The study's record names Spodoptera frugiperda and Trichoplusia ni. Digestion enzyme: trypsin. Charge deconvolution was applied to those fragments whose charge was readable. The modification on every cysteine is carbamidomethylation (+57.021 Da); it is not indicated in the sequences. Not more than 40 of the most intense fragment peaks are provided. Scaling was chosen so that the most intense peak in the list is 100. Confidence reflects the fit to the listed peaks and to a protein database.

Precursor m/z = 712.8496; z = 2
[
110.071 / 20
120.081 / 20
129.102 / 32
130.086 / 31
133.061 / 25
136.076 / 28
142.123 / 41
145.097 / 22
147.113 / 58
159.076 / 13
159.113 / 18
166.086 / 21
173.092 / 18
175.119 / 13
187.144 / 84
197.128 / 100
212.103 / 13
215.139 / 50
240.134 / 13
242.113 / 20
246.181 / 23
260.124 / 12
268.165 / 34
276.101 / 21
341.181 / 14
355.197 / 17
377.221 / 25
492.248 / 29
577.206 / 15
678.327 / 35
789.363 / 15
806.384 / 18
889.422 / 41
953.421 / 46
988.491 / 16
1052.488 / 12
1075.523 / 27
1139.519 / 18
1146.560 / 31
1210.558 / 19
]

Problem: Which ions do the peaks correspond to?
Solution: 129.102 y1-H2O | 130.086 y1-NH3 | 145.097 internal TA-CO | 147.113 y1 | 159.076 internal AS | 173.092 internal TA | 187.144 a2 | 197.128 b2-H2O | 215.139 b2 | 242.113 internal TAS-H2O | 246.181 y2 | 260.124 internal TAS | 268.165 b3-H2O | 276.101 internal M(+15.99)Q | 355.197 b4-H2O | 377.221 y3 | 492.248 y4 | 577.206 internal M(+15.99)QWD | 678.327 y5 | 789.363 y6-NH3 | 806.384 y6 | 889.422 y7-CH4SO | 953.421 y7 | 988.491 y8-CH4SO | 1052.488 y8 | 1075.523 y9-CH4SO | 1139.519 y9 | 1146.560 y10-CH4SO | 1210.558 y10

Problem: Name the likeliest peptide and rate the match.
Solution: ITASVM(+15.99)QWDMVK
P(correct): 99%